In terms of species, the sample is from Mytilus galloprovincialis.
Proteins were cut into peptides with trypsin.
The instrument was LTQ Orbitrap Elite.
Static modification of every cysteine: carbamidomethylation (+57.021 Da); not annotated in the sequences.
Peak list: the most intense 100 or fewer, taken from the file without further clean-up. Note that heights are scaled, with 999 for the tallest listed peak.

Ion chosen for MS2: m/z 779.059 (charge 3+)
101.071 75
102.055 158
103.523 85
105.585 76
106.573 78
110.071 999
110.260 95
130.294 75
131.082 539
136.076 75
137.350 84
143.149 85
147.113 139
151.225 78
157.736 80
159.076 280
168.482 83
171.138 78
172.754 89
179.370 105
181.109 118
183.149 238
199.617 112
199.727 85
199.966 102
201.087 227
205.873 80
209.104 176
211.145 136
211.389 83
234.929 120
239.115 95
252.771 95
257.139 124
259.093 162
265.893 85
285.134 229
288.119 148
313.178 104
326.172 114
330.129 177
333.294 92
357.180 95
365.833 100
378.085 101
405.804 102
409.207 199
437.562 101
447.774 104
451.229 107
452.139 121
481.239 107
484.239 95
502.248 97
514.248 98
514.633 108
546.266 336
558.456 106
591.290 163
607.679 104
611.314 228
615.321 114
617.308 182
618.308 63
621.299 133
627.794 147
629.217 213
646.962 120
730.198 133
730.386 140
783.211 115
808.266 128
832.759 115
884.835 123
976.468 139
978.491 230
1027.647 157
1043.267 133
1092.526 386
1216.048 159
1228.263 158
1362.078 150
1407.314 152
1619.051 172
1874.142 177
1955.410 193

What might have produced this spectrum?
SAELTHPIENIAAEEIAHFDK - 99%

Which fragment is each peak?
147.113: y1, 409.207: y3, 546.266: y4, 617.308: y5, 730.386: y6, 159.076: b2, 288.119: b3, 502.248: b5, 978.491: b9, 1092.526: b10, 357.180: y6-17^2+, 484.239: b5-18, 621.299: b6-18, 131.082: a2, 330.129: internal AEE, 451.229: internal EIAH, 481.239: internal ELTH, 102.055: imm(E), 110.071: imm(H), 618.308: y5 isotope

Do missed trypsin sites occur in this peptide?
Zero missed sites.

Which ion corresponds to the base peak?
Identity of m/z 110.071: imm(H) - the immonium ion of histidine.

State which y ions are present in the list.
y1, y3, y4, y5 and y6.